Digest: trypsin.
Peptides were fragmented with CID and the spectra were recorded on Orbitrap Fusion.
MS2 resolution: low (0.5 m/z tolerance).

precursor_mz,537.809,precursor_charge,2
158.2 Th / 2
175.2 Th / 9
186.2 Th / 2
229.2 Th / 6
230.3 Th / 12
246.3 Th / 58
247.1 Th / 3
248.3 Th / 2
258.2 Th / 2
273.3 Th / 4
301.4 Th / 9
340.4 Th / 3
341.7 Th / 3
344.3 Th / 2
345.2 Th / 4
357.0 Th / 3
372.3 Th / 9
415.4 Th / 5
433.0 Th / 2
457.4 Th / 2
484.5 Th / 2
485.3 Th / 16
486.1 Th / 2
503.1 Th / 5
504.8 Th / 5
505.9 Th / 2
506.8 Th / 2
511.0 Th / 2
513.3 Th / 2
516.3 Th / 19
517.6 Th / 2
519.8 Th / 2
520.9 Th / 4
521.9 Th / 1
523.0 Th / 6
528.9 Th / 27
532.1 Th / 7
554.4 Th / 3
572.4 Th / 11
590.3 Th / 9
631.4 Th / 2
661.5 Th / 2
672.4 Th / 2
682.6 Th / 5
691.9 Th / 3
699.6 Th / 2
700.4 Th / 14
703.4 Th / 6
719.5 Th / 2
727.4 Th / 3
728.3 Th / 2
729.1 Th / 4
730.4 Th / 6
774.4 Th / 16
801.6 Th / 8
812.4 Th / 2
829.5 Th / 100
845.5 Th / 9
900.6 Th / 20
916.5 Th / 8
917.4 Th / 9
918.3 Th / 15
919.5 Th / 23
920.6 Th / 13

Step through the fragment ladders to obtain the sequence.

From precursor m/z 537.809 and charge 2+, the neutral mass comes to 1073.603 Da.

y series from the C-terminal end, starting value H2O + H+ (19.018):
y1 175.2: +156.2 = R
y2 246.3: +71.1 = A
y 590.3: +344.0 = residues not identified by this step
y 703.4: +113.1 = L/I
y 774.4: +71.0 = A
Between the last y ion and the whole peptide (MH+): 300.2 = A with the terminal +229.16

Stepping through the b ions from the N-terminus, beginning from a proton (1.007):
b1 301.4: +300.4 = A with the terminal +229.16
b2 372.3: +70.9 = A
b3 485.3: +113.0 = L/I
b4 572.4: +87.1 = S
b5 700.4: +128.0 = Q
b6 829.5: +129.1 = E
b7 900.6: +71.1 = A
Delta (MH+ - H2O - last b): 156.0 = R

Answer: the peptide is [TMT6plex]-AALSQEAR, with calculated mass 1073.603 Da. Caveat: nothing in these steps tells L from I.

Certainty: very strong
Identified fragments: y1 at 175.2 | y2 at 246.3 | y5 at 590.3 | y6 at 703.4 | y7 at 774.4 | b1 at 301.4 | b2 at 372.3 | b3 at 485.3 | b4 at 572.4 | b5 at 700.4 | b6 at 829.5 | b7 at 900.6 | y1-NH3 at 158.2 | y2-NH3 at 229.2 | b4-H2O at 554.4 | b5-H2O at 682.6 | a1 at 273.3 | a2 at 344.3 | a3 at 457.4 | a5 at 672.4 | prec-H2O(2+) at 528.9